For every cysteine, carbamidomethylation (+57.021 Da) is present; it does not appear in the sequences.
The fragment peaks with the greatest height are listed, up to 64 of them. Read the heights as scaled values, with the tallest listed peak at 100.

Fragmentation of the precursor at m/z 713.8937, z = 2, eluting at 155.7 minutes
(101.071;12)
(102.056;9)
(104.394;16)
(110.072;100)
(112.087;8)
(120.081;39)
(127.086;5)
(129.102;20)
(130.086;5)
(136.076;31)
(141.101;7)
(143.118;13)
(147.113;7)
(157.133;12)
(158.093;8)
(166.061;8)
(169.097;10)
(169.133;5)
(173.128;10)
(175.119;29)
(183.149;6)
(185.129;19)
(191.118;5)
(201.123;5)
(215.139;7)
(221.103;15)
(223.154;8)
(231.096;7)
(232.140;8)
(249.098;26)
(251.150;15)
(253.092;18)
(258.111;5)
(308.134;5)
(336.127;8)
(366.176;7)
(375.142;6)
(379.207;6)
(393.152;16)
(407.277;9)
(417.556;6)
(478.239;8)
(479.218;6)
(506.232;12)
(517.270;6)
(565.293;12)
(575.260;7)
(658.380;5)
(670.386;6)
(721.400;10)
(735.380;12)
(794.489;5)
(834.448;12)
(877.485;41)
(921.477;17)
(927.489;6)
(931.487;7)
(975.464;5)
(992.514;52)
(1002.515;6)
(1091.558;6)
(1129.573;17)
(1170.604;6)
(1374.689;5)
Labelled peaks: 101.07 = imm Q; 110.07 = imm H; 112.09 = imm R-NH3; 120.08 = imm F; 157.13 = a2; 158.09 = y1-NH3; 175.12 = y1; 185.13 = b2; 215.14 = int(TL); 223.15 = int(LH-CO); 232.14 = y2; 251.15 = int(LH); 253.09 = int(HD); 366.18 = int(LHD); 379.21 = y3; 565.29 = y10++; 721.40 = y6; 834.45 = b8; 877.49 = y8; 992.51 = y9; 1129.57 = y10
Call: LALHDGVQTLFGR
Estimated confidence: 99%
Mods: none; Molecular formula: C64H103N19O18; Calculated monoisotopic mass: 1425.7728 Da; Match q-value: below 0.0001; Protein: Haloacid dehalogenase-like hydrolase (L490_2860, A0ABR4RBZ5); Protein positions: 82-94; Order not fixed by the main ion series: L1-A2, G6-V7, T9-L10

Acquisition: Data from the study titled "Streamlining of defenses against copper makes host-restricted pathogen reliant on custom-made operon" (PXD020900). Taxonomy: Bordetella bronchiseptica. Sample conditions: material: cells; medium: Stainer-Scholte medium. Protease for the digest: trypsin. Mass spectrometer: Q Exactive.